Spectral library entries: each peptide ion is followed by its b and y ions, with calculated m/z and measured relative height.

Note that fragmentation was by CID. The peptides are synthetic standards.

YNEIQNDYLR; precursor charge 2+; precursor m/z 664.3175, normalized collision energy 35
278.114 / 26 b2,
288.203 / 8 y2,
404.701 / 3 y6++,
407.156 / 36 b3,
451.266 / 18 y3,
461.243 / 2 y7++,
520.240 / 26 b4,
525.764 / 3 y8++,
566.293 / 14 y4,
582.786 / 9 y9++,
648.299 / 11 b5,
680.336 / 45 y5,
762.342 / 4 b6,
808.395 / 100 y6,
877.369 / 7 b7,
921.479 / 50 y7,
1040.432 / 2 b8,
1050.521 / 41 y8,
1153.516 / 5 b9,
1164.564 / 2 y9

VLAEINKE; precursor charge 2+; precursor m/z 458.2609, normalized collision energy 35
148.060 / 4 y1,
213.160 / 34 b2,
276.155 / 3 y2,
284.197 / 7 b3,
352.185 / 3 y6++,
384.734 / 6 b7++,
390.198 / 10 y3,
408.727 / 9 y7++,
413.239 / 10 b4,
503.282 / 14 y4,
526.324 / 6 b5,
632.325 / 14 y5,
640.366 / 3 b6,
703.362 / 100 y6,
768.461 / 10 b7,
816.446 / 5 y7

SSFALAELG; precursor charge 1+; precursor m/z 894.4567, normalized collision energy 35
393.177 / 1 b4,
506.261 / 3 b5,
573.324 / 2 y6,
577.298 / 6 b6,
706.341 / 23 b7,
720.393 / 5 y7,
807.425 / 5 y8,
819.425 / 100 b8

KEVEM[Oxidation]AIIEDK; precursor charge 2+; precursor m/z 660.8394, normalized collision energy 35
258.145 / 11 b2,
262.140 / 72 y2,
357.213 / 11 b3,
391.182 / 28 y3,
486.256 / 22 b4,
504.266 / 72 y4,
596.792 / 6 y10++,
617.350 / 22 y5,
633.291 / 11 b5,
688.388 / 22 y6,
704.328 / 17 b6,
817.412 / 61 b7,
835.423 / 50 y7,
930.496 / 61 b8,
964.466 / 44 y8,
1059.539 / 100 b9,
1063.534 / 89 y9,
1174.566 / 72 b10,
1192.577 / 100 y10

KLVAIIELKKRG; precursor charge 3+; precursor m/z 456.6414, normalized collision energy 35
232.140 / 2 y2,
242.186 / 2 b2,
244.669 / 1 y4++,
301.211 / 29 y5++,
341.255 / 1 b3,
360.235 / 12 y3,
365.732 / 2 y6++,
412.292 / 2 b4,
422.274 / 5 y7++,
478.816 / 9 y8++,
488.330 / 8 y4,
514.335 / 23 y9++,
525.376 / 4 b5,
563.869 / 84 y10++,
601.414 / 6 y5,
620.411 / 100 y11++,
638.460 / 2 b6,
730.457 / 5 y6,
767.503 / 6 b7,
843.541 / 4 y7,
880.587 / 1 b8

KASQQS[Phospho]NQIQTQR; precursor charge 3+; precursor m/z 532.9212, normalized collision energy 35
175.119 / 10 y1,
200.139 / 12 b2,
266.646 / 6 y4++,
272.148 / 1 b5++,
303.178 / 6 y2,
323.188 / 14 y5++,
355.647 / 6 b6++,
387.217 / 14 y6++,
404.225 / 56 y3,
412.669 / 8 b7++,
415.230 / 4 b4,
444.238 / 6 y7++,
476.698 / 100 b8++,
543.289 / 3 b5,
591.767 / 2 y9++,
597.269 / 14 b10++,
645.368 / 52 y5,
647.793 / 5 b11++,
655.796 / 1 y10++,
699.312 / 4 y11++,
710.287 / 6 b6,
711.822 / 8 b12++,
734.831 / 3 y12++,
773.426 / 9 y6,
824.330 / 11 b7,
952.388 / 19 b8,
1065.472 / 5 b9

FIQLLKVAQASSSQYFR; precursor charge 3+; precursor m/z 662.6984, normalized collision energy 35
261.160 / 11 b2,
322.187 / 14 y2,
389.218 / 14 b3,
437.706 / 5 y7++,
457.297 / 4 b8++,
473.225 / 7 y8++,
485.251 / 19 y3,
502.302 / 9 b4,
521.326 / 14 b9++,
537.254 / 16 y9++,
556.845 / 32 b10++,
572.773 / 7 y10++,
600.361 / 25 b11++,
613.309 / 16 y4,
615.386 / 18 b5,
622.307 / 7 y11++,
643.877 / 21 b12++,
686.354 / 16 y12++,
687.393 / 5 b13++,
700.341 / 32 y5,
742.896 / 23 y13++,
743.481 / 14 b6,
751.422 / 23 b14++,
787.373 / 33 y6,
799.438 / 44 y14++,
832.954 / 30 b15++,
842.550 / 5 b7,
863.468 / 100 y15++,
874.405 / 28 y7,
906.488 / 16 b16++,
913.587 / 18 b8,
920.010 / 5 y16++,
945.442 / 16 y8,
1041.646 / 7 b9,
1073.501 / 5 y9,
1112.683 / 4 b10

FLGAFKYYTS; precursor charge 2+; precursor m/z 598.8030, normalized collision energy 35
207.098 / 6 y2,
261.160 / 24 b2,
318.181 / 9 b3,
370.161 / 2 y3,
389.218 / 14 b4,
404.697 / 3 y6++,
414.226 / 2 b7++,
440.216 / 2 y7++,
468.727 / 4 y8++,
495.758 / 5 b8++,
525.269 / 18 y9++,
533.224 / 8 y4,
536.287 / 19 b5,
546.282 / 27 b9++,
661.319 / 15 y5,
664.382 / 7 b6,
808.388 / 39 y6,
827.445 / 6 b7,
879.425 / 7 y7,
936.446 / 100 y8,
990.508 / 30 b8,
1049.530 / 2 y9,
1091.556 / 14 b9

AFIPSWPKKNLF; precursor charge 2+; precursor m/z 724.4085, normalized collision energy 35
219.113 / 2 b2,
279.170 / 40 y2,
332.197 / 2 b3,
466.771 / 2 y7++,
510.287 / 2 y8++,
521.308 / 5 y4,
528.305 / 11 b9++,
558.814 / 75 y9++,
585.327 / 90 b10++,
615.356 / 11 y10++,
641.869 / 100 b11++,
649.403 / 2 y5,
702.361 / 4 b6,
746.456 / 10 y6,
932.535 / 3 y7,
1019.567 / 4 y8,
1055.604 / 11 b9,
1116.620 / 23 y9,
1169.647 / 90 b10,
1282.731 / 7 b11

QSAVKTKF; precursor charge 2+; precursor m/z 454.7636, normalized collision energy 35
166.086 / 21 y1,
216.098 / 49 b2,
287.135 / 18 b3,
294.181 / 6 y2,
347.218 / 3 y6++,
372.224 / 18 b7++,
386.203 / 12 b4,
390.734 / 5 y7++,
395.229 / 9 y3,
514.298 / 6 b5,
523.324 / 19 y4,
615.346 / 9 b6,
622.392 / 18 y5,
693.429 / 100 y6,
743.441 / 9 b7,
780.461 / 3 y7

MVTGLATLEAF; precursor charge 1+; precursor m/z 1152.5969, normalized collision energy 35
573.307 / 8 b6,
580.298 / 2 y5,
651.335 / 4 y6,
674.354 / 8 b7,
787.438 / 26 b8,
821.440 / 3 y8,
916.481 / 56 b9,
922.488 / 10 y9,
987.518 / 100 b10,
1021.556 / 2 y10

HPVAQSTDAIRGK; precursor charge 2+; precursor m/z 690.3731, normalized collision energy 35
204.134 / 1 y2,
235.119 / 25 b2,
334.187 / 7 b3,
360.235 / 4 y3,
361.185 / 6 b7++,
405.224 / 12 b4,
424.235 / 1 y8++,
454.217 / 4 b9++,
473.319 / 2 y4,
510.759 / 4 b10++,
523.783 / 5 y10++,
533.283 / 4 b5,
544.357 / 39 y5,
573.317 / 10 y11++,
588.810 / 9 b11++,
617.320 / 57 b12++,
620.315 / 4 b6,
621.844 / 100 y12++,
659.383 / 24 y6,
721.363 / 5 b7,
760.431 / 6 y7,
836.390 / 15 b8,
847.463 / 11 y8,
975.522 / 6 y9,
1020.511 / 8 b10,
1046.559 / 35 y10,
1145.627 / 51 y11,
1176.612 / 2 b11,
1242.680 / 4 y12

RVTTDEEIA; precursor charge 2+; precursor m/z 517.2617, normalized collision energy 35
203.139 / 2 y2,
416.196 / 6 b7++,
472.738 / 100 b8++,
702.342 / 1 b6,
831.384 / 29 b7

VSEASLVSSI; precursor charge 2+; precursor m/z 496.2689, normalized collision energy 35
187.108 / 2 b2,
219.134 / 8 y2,
306.166 / 52 y3,
316.150 / 1 b3,
387.187 / 8 b4,
405.234 / 39 y4,
474.219 / 36 b5,
518.318 / 18 y5,
587.304 / 51 b6,
605.350 / 9 y6,
676.388 / 2 y7,
686.372 / 100 b7,
773.404 / 5 b8,
805.430 / 1 y8,
860.436 / 18 b9